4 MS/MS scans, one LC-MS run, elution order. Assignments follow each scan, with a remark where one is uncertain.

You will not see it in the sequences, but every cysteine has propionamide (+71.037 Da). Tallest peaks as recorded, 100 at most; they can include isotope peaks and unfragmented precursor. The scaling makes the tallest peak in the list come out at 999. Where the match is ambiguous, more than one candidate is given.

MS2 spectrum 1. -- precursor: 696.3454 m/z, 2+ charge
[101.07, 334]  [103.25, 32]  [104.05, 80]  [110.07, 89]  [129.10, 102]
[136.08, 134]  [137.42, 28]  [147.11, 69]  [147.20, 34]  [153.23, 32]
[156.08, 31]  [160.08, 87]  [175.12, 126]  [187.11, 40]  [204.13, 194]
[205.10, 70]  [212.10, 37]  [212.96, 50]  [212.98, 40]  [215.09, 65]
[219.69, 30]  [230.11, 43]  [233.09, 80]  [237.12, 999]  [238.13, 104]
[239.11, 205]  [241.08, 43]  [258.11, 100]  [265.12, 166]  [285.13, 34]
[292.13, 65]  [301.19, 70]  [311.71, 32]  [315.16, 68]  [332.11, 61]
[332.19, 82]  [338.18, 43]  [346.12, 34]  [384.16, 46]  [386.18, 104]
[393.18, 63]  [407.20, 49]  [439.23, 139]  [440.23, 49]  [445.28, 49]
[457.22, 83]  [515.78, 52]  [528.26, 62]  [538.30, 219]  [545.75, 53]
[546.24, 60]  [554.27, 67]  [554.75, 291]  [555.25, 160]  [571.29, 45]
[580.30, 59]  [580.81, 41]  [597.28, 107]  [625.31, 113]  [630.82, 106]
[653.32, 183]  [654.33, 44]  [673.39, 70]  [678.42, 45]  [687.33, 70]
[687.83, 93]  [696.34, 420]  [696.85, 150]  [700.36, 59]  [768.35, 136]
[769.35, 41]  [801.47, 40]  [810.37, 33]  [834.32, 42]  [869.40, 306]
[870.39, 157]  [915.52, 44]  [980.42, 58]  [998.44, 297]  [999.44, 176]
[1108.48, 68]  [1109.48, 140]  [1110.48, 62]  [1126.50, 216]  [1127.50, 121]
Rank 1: MTEDNKDLLQGK, 0.99
Formula: C57H98N16O22S
Calculated mass: 1390.6762 Da
Protein match: Protein disulfide-isomerase A3 (PDIA3, P38657)
Observed mass: 1390.676 Da
Peptide ends: one end was not made by the enzyme
What each peak is: 696.34: prec++ | 101.07: immonium Q | 204.13: y2 | 630.82: y11++ | 129.10: y1-H2O | 687.83: prec-NH3++ | 332.19: y3 | 233.09: b2 | 104.05: immonium M | 687.33: prec-H2O++ | 205.10: a2 | 673.39: y6 | 147.11: y1 | 315.16: y3-NH3 | 215.09: b2-H2O | 580.30: y10++ | 515.78: y9++ | 445.28: y4 | 571.29: y10-H2O++ | 915.52: y8 | 834.32: b7 | 801.47: y7 | 187.11: y2-NH3

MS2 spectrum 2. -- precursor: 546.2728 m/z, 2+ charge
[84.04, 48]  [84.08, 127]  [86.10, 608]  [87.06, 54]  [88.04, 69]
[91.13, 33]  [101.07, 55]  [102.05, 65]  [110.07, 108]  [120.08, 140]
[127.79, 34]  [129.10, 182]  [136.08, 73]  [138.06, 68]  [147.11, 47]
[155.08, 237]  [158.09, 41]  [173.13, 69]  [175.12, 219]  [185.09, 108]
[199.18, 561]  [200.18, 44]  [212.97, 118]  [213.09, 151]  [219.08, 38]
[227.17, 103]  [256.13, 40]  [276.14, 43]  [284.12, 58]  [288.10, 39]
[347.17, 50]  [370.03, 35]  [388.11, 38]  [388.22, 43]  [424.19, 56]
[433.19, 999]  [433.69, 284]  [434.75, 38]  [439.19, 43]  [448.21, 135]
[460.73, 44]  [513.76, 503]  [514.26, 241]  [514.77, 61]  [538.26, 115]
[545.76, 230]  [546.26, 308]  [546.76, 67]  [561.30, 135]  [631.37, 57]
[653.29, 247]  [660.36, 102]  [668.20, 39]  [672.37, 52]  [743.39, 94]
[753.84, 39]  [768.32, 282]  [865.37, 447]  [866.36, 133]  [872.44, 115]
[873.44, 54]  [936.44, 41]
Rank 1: LIPDDVM[Dioxidation]TR, 0.85
Formula: C45H78N12O17S
Calculated mass: 1090.5329 Da
Protein match: GTP:AMP phosphotransferase AK3, mitochondrial (AK3, P08760)
Observed mass: 1090.531 Da
What each peak is: 433.19: y7++ | 86.10: immonium L/I | 199.18: a2 | 865.37: y7 | 433.69: y7++ 13C | 768.32: y6 | 653.29: y5 | 175.12: y1 | 213.09: internal PD | 538.26: y4 | 185.09: internal PD-CO | 227.17: b2 | 88.04: immonium D | 424.19: y7-H2O++ | 200.18: a2 13C | 439.19: y3 | 158.09: y1-NH3

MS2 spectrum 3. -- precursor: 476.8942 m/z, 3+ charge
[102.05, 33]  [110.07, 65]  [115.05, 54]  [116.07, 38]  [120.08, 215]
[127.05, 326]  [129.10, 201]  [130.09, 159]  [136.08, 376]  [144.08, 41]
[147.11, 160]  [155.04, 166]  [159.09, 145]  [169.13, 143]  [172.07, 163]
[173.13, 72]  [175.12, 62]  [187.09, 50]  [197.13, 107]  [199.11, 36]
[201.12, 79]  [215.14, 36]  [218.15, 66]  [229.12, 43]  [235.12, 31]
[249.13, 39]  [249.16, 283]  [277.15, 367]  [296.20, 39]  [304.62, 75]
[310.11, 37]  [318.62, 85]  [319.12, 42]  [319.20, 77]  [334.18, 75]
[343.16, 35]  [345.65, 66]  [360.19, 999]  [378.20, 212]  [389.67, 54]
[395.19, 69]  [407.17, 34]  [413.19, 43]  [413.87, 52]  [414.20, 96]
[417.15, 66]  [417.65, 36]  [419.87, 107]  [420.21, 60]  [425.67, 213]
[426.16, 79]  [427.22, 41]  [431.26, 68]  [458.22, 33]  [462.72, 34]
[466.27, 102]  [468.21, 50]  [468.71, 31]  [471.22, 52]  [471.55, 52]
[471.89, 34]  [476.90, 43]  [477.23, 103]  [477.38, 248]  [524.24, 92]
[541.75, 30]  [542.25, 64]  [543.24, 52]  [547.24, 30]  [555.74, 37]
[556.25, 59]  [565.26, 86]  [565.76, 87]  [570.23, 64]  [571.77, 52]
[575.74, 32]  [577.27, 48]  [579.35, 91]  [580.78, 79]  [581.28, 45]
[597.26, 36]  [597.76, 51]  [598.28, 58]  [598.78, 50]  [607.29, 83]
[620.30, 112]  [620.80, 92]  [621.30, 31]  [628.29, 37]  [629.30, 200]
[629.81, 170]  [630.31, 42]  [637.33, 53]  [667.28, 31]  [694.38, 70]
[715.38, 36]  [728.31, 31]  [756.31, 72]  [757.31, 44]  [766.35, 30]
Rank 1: no reliable match
Observed mass: 1427.661 Da

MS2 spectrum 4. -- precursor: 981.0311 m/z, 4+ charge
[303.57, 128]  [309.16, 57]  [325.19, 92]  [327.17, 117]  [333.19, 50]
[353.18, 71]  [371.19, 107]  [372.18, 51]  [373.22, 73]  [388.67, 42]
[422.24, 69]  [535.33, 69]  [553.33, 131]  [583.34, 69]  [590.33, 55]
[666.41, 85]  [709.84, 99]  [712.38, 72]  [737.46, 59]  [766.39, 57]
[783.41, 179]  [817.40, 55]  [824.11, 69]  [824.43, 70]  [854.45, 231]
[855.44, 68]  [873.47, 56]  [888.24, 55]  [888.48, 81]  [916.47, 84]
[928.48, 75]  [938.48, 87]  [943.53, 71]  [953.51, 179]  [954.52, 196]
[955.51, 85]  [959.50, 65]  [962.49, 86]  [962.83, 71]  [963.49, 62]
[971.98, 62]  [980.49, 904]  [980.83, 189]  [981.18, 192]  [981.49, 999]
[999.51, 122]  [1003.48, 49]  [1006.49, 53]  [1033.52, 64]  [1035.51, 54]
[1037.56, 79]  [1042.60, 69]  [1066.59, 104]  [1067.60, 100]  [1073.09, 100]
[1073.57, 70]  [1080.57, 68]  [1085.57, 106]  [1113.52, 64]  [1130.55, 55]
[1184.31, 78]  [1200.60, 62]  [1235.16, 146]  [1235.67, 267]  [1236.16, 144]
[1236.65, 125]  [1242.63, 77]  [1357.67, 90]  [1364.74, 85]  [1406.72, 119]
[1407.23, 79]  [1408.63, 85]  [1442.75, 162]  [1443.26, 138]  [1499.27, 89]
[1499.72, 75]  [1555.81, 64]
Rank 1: EQIPAGTLLLAVEDPEVHVGSGGATLNALLVAAEHLSAR via the M+2 peak, 0.90
Formula: C172H284N48O56
Calculated mass: 3918.0851 Da
Protein match: L-fucose kinase (FCSK, A6QP44)
Observed mass: 3920.095 Da (M+2 peak)
What each peak is: 1235.67: y25++ 13C | 854.45: y8 | 954.52: y20++ | 953.51: y9 | 783.41: y7 | 1235.16: y25++ | 553.33: internal PAGTLL | 999.51: y30+++ | 1406.72: y28++ | 327.17: internal PAGT | 371.19: b3 | 1066.59: y10 | 1067.60: y10 13C | 1364.74: y13 | 1407.23: y28++ 13C | 712.38: y6 | 353.18: b3-H2O | 583.34: y5 | 855.44: y8 13C | 766.39: y7-NH3 | 873.47: y18-H2O++ | 590.33: y11++ | 333.19: y3

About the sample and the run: The sample was taken from Bos taurus. Recorded for this sample: strain: German Holstein; material: kidney cortex and medulla; medium: total mixed ration, 15% crude protein. The digest was prepared with trypsin. Acquisition instrument: Q Exactive HF.